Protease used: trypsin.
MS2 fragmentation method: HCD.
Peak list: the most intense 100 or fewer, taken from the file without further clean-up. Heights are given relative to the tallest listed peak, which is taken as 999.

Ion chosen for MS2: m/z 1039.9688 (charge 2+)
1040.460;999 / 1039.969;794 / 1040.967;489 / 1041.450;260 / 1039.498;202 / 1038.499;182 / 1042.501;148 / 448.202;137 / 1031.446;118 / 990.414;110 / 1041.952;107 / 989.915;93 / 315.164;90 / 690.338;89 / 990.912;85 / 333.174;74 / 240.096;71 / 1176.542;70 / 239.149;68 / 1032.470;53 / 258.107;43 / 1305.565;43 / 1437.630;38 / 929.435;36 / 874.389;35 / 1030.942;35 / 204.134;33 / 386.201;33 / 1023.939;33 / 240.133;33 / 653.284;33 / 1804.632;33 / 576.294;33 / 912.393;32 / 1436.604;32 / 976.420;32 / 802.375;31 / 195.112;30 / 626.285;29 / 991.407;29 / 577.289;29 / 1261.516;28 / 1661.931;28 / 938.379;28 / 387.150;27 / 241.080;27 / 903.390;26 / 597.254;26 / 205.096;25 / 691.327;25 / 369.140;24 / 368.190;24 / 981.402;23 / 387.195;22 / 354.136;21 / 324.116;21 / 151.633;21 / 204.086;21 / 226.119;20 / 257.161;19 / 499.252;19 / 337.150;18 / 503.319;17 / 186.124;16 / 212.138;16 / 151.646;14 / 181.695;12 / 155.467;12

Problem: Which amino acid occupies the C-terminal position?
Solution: The residue is lysine (K).

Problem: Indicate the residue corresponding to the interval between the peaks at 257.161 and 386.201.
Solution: Subtraction gives 129.040, which matches the residue mass of glutamate (E) (129.043).

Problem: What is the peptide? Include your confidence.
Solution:
  KQEEQMETEQQNKDEGK, very high, 99%

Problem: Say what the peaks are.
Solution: 186.124 is y2-H2O, 204.134 is y2, 239.149 is b2-H2O, 240.096 is internal QE-H2O, 240.133 is b2-NH3, 257.161 is b2, 258.107 is internal QE, 315.164 is y3-H2O, 333.174 is y3, 368.190 is b3-H2O, 369.140 is internal QEE-H2O, 386.201 is b3, 387.150 is internal QEE, 448.202 is y4, 576.294 is y5, 626.285 is b5-NH3, 653.284 is y11 2+, 690.338 is y6, 903.390 is b7, 929.435 is y8-NH3, 1030.942 is precursor-H2O 2+, 1031.446 is precursor-NH3 2+, 1039.969 is precursor 2+, 1176.542 is y10, 1261.516 is b10, 1305.565 is y11, 1436.604 is y12

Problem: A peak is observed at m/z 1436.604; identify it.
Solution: mz=1436.604; ion=y12; description=the last 12 residues (METEQQNKDEGK), charge 1+

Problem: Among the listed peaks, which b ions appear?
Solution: b2, b3, b7 and b10.